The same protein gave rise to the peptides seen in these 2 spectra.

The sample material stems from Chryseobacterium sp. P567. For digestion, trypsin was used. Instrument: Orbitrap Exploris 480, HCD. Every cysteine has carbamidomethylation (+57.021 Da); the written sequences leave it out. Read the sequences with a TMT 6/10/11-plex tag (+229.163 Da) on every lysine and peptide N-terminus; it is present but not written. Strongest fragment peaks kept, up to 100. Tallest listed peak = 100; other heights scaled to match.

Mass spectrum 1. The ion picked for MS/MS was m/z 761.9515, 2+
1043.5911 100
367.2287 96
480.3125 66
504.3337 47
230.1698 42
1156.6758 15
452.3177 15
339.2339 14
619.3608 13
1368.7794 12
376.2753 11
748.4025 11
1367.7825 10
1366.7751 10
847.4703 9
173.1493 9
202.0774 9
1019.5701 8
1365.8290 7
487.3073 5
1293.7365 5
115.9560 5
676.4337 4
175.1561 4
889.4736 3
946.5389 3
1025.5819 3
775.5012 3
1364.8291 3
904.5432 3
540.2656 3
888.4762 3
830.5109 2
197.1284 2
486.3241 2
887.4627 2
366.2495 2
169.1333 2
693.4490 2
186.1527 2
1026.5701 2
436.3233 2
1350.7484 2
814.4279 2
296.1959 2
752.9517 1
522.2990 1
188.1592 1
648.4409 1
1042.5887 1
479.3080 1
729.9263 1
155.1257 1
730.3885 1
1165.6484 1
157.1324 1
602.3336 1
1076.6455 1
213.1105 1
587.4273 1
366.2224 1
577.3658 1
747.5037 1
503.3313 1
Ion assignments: 169.1333 int. PV-CO; 197.1284 int. PV; 230.1698 cleaved tag; 296.1959 int. PVV; 339.2339 a1; 367.2287 b1; 376.2753 y1; 452.3177 a2; 480.3125 b2; 486.3241 y2-H2O; 487.3073 y2-NH3; 504.3337 y2; 522.2990 y7++; 540.2656 int. PVVEN[Deamidated]; 577.3658 b3; 602.3336 y3-NH3; 619.3608 y3; 648.4409 a4; 676.4337 b4; 730.3885 y4-H2O; 747.5037 a5; 748.4025 y4; 752.9517 precursor-H2O++; 775.5012 b5; 847.4703 y5; 904.5432 b6; 946.5389 y6; 1019.5701 b7; 1025.5819 y7-H2O; 1026.5701 y7-NH3; 1043.5911 y7; 1156.6758 y8
Proposed peptides:
1) HIPVVEN[Deamidated]QK, 99%

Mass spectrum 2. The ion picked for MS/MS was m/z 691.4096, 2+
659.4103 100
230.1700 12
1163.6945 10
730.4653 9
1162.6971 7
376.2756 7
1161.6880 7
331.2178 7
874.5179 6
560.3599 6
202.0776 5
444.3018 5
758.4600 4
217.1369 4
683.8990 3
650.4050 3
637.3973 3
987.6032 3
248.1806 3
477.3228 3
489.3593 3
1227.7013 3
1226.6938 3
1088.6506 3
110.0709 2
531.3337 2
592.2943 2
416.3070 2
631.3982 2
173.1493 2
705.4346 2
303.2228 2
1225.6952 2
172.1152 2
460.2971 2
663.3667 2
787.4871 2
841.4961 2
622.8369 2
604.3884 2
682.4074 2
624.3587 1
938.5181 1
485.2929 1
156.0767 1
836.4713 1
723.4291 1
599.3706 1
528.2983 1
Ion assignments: 230.1700 cleaved tag; 303.2228 a1; 331.2178 b1; 376.2756 y1; 416.3070 a2; 444.3018 b2; 460.2971 y2-NH3; 477.3228 y2; 531.3337 b3; 560.3599 y3-CH4SO; 624.3587 y3; 659.4103 precursor-CH4SO++; 682.4074 precursor-H2O++; 723.4291 y4; 730.4653 a5; 758.4600 b5; 787.4871 y5-CH4SO; 841.4961 b6-CH4SO; 874.5179 y6-CH4SO; 938.5181 y6; 987.6032 y7-CH4SO
Proposed peptides:
1) TISQVM[Oxidation]TK, 99%

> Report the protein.
CBS domain-containing protein (EU348_01205, A0A411DHM5, Chryseobacterium indologenes).

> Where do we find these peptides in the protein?
HIPVVENQK (38-46), TISQVMTK (84-91).

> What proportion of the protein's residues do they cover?
17 of the 142 residues, or 12%.